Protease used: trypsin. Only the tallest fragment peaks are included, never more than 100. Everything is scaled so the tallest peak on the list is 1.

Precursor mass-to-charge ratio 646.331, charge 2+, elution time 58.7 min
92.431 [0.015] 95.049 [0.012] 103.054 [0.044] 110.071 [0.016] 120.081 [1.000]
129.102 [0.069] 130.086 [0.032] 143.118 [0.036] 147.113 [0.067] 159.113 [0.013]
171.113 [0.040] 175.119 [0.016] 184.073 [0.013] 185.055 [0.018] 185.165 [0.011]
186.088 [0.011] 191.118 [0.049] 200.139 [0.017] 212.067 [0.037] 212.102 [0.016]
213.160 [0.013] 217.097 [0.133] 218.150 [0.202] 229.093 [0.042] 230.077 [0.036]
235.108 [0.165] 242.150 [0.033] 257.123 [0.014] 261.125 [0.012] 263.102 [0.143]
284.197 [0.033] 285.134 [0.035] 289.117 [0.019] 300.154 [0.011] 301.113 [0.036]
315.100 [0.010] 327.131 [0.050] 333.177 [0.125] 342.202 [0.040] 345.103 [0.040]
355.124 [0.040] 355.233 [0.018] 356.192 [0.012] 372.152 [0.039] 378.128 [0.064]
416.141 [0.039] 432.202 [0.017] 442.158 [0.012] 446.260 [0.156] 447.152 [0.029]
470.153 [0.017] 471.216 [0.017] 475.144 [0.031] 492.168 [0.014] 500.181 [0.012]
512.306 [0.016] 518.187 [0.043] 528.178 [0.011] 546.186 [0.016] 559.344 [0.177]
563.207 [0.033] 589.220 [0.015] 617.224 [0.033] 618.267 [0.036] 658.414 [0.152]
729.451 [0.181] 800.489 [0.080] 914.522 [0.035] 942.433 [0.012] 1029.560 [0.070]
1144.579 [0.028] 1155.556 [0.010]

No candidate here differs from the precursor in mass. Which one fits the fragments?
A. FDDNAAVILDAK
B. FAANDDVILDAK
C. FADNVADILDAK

Answer: A
Number of matched b and y ions: 15 for A, 7 for B and 6 for C.

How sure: near certain
Labelled peaks: 147.11 y1, 218.15 y2, 333.18 y3, 446.26 y4, 559.34 y5, 658.41 y6, 729.45 y7, 800.49 y8, 914.52 y9, 1029.56 y10, 1144.58 y11, 263.10 b2, 378.13 b3, 492.17 b4, 563.21 b5, 129.10 y1-H2O, 130.09 y1-NH3, 200.14 y2-H2O, 475.14 b4-NH3, 546.19 b5-NH3, 617.22 b6-NH3, 235.11 a2, 143.12 internal-AV-CO, 171.11 internal-AV, 185.17 internal-VI-CO, 186.09 internal-NA, 213.16 internal-VI, 230.08 internal-DN, 242.15 internal-AAV, 257.12 internal-NAA, 284.20 internal-AVI, 300.15 internal-LDA, 301.11 internal-DNA, 342.20 internal-ILD, 345.10 internal-DDN, 355.23 internal-AAVI, 356.19 internal-NAAV, 372.15 internal-DNAA, 416.14 internal-DDNA, 120.08 imm. F